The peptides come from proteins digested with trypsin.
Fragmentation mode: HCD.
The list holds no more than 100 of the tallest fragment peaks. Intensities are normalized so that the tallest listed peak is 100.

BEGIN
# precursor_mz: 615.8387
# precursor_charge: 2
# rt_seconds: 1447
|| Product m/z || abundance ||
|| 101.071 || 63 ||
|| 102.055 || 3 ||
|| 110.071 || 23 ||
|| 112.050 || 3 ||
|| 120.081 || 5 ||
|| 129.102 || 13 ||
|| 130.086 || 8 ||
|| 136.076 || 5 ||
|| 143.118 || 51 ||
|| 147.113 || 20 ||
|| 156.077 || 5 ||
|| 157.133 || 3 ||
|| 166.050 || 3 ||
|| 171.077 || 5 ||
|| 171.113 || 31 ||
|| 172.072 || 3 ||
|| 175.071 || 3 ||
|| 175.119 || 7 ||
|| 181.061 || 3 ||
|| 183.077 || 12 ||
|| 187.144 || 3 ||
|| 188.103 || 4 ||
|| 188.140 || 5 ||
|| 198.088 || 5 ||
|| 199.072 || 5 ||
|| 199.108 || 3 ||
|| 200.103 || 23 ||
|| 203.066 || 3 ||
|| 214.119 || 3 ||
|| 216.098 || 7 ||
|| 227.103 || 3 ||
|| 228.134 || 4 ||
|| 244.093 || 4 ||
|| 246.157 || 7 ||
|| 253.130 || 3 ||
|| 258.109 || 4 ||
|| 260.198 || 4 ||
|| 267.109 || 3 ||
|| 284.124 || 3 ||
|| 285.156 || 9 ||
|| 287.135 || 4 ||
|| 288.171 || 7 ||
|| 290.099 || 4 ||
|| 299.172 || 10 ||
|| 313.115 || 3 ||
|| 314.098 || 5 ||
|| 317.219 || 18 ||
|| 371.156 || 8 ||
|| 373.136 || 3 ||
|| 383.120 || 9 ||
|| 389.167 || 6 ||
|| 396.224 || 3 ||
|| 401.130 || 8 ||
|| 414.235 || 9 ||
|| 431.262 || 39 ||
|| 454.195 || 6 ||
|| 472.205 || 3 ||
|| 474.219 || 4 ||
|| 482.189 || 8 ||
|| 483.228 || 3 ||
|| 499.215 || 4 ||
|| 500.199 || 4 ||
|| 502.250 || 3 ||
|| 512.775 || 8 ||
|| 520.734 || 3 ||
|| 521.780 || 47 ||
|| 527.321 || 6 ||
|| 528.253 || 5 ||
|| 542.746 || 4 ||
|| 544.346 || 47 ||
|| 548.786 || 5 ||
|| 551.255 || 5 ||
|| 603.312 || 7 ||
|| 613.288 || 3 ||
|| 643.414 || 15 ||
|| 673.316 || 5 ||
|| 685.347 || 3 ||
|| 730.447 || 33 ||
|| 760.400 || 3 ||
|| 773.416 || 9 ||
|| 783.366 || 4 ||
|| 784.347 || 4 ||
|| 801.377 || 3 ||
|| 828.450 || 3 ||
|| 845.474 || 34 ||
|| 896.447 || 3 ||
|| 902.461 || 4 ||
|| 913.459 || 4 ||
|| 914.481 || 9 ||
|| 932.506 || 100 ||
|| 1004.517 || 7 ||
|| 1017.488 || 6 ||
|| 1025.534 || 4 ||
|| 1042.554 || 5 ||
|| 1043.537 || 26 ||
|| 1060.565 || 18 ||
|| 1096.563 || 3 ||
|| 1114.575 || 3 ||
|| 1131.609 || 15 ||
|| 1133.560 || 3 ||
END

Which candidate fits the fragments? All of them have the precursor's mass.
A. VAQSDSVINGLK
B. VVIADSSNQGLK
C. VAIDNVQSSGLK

A, VAQSDSVINGLK.

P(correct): 99%
Peak labels:
101.071: immonium Q
129.102: y1-H2O
130.086: y1-NH3
143.118: a2
147.113: y1
171.113: b2
172.072: internal NG
175.071: internal SD-CO
188.103: internal QS-CO
198.088: internal QS-H2O
200.103: internal AQ
203.066: internal SD
216.098: internal QS
228.134: internal IN
260.198: y2
285.156: internal ING
287.135: internal AQS
290.099: internal SDS
299.172: b3
317.219: y3
389.167: internal SDSV
414.235: y4-NH3
431.262: y4
521.780: y10-H2O++
527.321: y5-NH3
544.346: y5
643.414: y6
730.447: y7
828.450: y8-NH3
845.474: y8
896.447: b9-H2O
932.506: y9
1042.554: y10-H2O
1043.537: y10-NH3
1060.565: y10
1114.575: y11-NH3
1131.609: y11
Apparently also in the isolation window: VNDEGIIEDAR (2+, m/z 615.80): y1 175.119, b2 214.119, y2 246.157, y5 603.312, y7 773.416, y8 902.461, y9 1017.488